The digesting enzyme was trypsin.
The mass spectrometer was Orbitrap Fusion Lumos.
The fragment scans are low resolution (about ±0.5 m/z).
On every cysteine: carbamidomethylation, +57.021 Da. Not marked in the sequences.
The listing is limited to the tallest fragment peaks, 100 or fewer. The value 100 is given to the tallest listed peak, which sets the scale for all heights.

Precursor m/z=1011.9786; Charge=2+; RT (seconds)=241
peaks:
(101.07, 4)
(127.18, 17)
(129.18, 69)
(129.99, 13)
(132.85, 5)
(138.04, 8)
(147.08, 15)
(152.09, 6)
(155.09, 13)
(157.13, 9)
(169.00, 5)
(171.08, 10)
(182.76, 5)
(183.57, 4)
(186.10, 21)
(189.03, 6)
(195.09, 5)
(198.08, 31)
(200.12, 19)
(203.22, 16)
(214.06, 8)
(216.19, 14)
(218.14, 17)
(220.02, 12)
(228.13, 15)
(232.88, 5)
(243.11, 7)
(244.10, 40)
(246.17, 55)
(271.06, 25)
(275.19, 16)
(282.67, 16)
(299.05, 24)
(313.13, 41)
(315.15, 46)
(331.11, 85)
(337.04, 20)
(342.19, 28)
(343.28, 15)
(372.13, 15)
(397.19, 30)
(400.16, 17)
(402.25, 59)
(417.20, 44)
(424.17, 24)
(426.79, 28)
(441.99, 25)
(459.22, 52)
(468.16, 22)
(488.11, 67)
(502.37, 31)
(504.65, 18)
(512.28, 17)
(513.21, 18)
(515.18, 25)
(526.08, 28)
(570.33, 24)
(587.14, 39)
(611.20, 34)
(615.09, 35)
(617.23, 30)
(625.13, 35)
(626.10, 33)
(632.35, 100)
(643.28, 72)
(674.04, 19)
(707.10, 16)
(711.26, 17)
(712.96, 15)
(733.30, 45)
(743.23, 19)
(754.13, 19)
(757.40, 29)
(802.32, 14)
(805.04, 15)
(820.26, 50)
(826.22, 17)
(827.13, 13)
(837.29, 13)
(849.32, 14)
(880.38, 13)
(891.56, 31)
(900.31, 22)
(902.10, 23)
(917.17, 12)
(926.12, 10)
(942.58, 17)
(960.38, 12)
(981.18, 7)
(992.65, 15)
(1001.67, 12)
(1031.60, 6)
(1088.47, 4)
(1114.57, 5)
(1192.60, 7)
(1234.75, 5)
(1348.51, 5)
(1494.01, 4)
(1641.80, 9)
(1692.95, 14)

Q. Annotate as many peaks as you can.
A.
* 147.08 = y1+ +K
* 246.17 = y2+ +V
* 417.20 = y4+ +GN
* 488.11 = y5+ +A
* 632.35 = y7+ +GS
* 733.30 = y8+ +T
* 820.26 = y9+ +S
* 891.56 = y10+ +A
* 216.19 = b2+ +KS
* 331.11 = b3+ +D
* 459.22 = b4+ +Q
* 643.28 = b6+ +AL
* 757.40 = b7+ +N
* 228.13 = y2-H2O+
* 342.19 = y3-H2O+
* 400.16 = y4-NH3+
* 802.32 = y9-H2O+
* 1088.47 = y13-H2O+
* 198.08 = b2-H2O+
* 313.13 = b3-H2O+
* 512.28 = b5-H2O+
* 513.21 = b5-NH3+
* 900.31 = b8-NH3+
* 1114.57 = b11-H2O+
* 101.07 = a1+

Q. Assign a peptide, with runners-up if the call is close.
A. KSDQALNCGGTASTGSAGNVK (very strong)

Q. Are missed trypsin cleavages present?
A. Cleavage did not occur after K1; the total is 1.

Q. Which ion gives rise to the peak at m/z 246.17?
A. You are looking at y2+ at m/z 246.17, which corresponds to the last 2 residues (VK), charge 1+.

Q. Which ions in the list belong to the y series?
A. y1, y2, y4, y5, y7, y8, y9 and y10.

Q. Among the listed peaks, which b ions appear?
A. b2, b3, b4, b6 and b7.